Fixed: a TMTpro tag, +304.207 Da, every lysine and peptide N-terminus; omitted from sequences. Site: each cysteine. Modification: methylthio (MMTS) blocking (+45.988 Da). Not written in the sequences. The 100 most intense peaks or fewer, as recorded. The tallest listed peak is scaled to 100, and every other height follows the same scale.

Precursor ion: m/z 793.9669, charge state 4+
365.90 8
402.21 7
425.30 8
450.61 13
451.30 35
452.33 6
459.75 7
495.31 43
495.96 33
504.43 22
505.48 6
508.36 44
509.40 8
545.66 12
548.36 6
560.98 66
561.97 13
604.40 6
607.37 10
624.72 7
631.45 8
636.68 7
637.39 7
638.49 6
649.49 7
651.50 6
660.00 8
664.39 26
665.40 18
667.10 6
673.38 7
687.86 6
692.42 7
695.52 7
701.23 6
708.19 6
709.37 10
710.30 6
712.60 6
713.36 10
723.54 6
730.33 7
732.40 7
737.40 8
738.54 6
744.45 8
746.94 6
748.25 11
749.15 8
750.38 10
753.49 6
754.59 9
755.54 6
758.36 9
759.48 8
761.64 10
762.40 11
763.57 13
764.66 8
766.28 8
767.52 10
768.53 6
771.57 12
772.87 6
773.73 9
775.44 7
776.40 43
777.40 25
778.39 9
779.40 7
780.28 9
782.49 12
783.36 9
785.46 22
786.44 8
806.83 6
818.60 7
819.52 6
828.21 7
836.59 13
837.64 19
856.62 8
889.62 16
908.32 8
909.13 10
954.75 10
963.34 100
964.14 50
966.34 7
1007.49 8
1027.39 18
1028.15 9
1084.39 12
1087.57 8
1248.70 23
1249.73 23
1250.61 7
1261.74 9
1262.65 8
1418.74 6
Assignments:
  451.30 y1
  452.33 y1 M+1
  508.36 y2
  509.40 y2 M+1
  548.36 b3
  560.98 b9++
  607.37 y3
  631.45 b4-H2O
  649.49 b4
  660.00 y10++
  664.39 y4
  762.40 b13-H2O++
  763.57 y5
  764.66 y5 M+1
  771.57 b13++
  963.34 y16++
  1007.49 b8
  1027.39 y17++
  1248.70 b10
  1249.73 b10 M+1
Best candidate: TAATVTSALQPPVLSLTQPTQVGVGK
How sure: 99%
Modifications: only the fixed ones
Backbone bonds with an ion: 12 of 25
Source protein: Transcription initiation factor TFIID subunit 4 (TAF4, O00268)
Location: 709-734
Protein's organism: Homo sapiens
Measured neutral mass: 3171.838 Da

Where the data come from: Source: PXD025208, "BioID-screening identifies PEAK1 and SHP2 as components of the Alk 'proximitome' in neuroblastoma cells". The sample is from Homo sapiens. Conditions of this sample: strain: neuroblastoma cell line expressing inducible ALK-BirA*; material: cells; extract: streptavidin pull-down of biotinylated proteins. For digestion, trypsin was used. Peptides were fragmented with CID and the spectra were recorded on Orbitrap Fusion Lumos. MS2 resolution: low (0.5 m/z tolerance).